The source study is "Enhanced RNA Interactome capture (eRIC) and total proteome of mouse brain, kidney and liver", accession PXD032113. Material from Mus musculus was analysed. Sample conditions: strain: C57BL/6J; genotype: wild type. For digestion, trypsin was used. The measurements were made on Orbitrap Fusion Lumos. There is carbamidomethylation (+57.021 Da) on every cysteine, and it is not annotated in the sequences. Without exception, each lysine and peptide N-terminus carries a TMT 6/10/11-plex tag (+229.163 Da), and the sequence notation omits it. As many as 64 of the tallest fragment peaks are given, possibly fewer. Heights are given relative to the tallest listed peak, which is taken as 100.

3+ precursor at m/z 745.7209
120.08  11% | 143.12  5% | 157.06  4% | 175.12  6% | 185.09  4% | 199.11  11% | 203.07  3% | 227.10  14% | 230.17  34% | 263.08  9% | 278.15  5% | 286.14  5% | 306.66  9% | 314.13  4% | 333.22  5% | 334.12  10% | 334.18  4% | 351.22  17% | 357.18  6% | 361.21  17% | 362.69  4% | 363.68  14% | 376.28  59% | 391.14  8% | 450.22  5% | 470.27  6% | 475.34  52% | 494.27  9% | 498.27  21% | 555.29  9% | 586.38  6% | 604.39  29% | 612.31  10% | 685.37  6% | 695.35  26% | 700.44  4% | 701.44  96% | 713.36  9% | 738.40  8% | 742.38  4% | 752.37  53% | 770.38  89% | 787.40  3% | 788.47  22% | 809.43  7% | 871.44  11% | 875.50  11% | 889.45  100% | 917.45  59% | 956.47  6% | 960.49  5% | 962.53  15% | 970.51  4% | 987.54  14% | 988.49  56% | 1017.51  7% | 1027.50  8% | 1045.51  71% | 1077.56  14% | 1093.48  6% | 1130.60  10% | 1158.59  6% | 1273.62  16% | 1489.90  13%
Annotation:
376.28,y1 +K
475.34,y2 +V
604.39,y3 +E
701.44,y4 +P
351.22,y4^2
788.47,y5 +S
875.50,y6 +S
962.53,y7 +S
1077.56,y8 +D
361.21,b1 +M
498.27,b2 +H
555.29,b3 +G
278.15,b3^2
612.31,b4 +G
306.66,b4^2
713.36,b5 +T
357.18,b5^2
770.38,b6 +G
917.45,b7 +F
988.49,b8 +A
1045.51,b9 +G
1158.59,b10 +I
1273.62,b11 +D
586.38,y3-18
695.35,b5-18
752.37,b6-18
450.22,b7-18^2
1027.50,b9-18
333.22,a1
470.27,a2
685.37,a5
742.38,a6
889.45,a7
960.49,a8
1017.51,a9
1130.60,a10
185.09,internal SP
199.11,internal PE-28
203.07,internal DS
227.10,internal PE
286.14,internal GID
314.13,internal SPE
120.08,imm F
230.17,intact tag
Peptide call: MHGGTGFAGIDSSSPEVK, probability 99%
Mods: only the fixed ones | Calculated mass: 2234.1407 Da | Error: +0.1 ppm | Matched intensity: 87% | Cleavages seen: 17 of 17 | Source protein: Poly(rC)-binding protein 1 (Pcbp1, P60335) | Species: Mus musculus | Specificity: one end was not made by the enzyme | Residues whose order the peaks leave open: none